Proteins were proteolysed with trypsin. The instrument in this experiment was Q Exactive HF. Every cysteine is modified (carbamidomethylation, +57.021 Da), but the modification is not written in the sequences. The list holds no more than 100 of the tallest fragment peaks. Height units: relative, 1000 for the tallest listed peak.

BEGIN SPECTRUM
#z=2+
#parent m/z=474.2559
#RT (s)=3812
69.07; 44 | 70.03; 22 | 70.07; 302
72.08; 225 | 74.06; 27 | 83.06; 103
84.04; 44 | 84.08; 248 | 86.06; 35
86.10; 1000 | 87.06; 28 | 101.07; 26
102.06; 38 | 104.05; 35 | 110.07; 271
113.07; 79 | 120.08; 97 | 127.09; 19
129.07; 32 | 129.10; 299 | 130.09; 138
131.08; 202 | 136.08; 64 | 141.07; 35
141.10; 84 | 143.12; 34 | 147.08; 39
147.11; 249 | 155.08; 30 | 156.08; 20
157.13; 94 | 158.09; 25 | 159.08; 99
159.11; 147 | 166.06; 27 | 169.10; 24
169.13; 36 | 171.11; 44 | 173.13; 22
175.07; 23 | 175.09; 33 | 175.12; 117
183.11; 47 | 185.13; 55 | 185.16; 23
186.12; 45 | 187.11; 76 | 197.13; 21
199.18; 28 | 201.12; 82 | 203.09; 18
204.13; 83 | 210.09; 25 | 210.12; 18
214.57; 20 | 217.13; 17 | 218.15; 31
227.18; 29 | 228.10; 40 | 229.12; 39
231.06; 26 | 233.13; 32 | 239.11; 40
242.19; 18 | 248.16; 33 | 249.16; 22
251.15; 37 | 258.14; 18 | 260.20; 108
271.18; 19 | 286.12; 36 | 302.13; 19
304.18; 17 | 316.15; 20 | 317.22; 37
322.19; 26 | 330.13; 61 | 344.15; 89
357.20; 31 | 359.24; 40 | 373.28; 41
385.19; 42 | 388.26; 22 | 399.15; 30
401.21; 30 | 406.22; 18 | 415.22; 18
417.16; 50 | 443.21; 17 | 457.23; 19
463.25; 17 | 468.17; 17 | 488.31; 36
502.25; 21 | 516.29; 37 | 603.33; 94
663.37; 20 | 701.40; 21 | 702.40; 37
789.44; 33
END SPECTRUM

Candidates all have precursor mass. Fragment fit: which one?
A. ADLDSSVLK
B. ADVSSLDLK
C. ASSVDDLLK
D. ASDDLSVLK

C

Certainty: 0.99
Annotated peaks:
Imm-V: 72.08
Imm-K-NH3: 84.08
Imm-L/I: 86.10
y1-H2O: 129.10
y1-NH3: 130.09
a2: 131.08
b2-H2O: 141.07
y1: 147.11
b2: 159.08
b3-H2O: 228.10
y2-H2O: 242.19
y2: 260.20
SVD internal: 302.13
VDD internal: 330.13
DDL internal: 344.15
y3: 373.28
SVDD internal: 417.16
VDDL internal: 443.21
y4: 488.31
y5: 603.33
y6: 702.40
y7: 789.44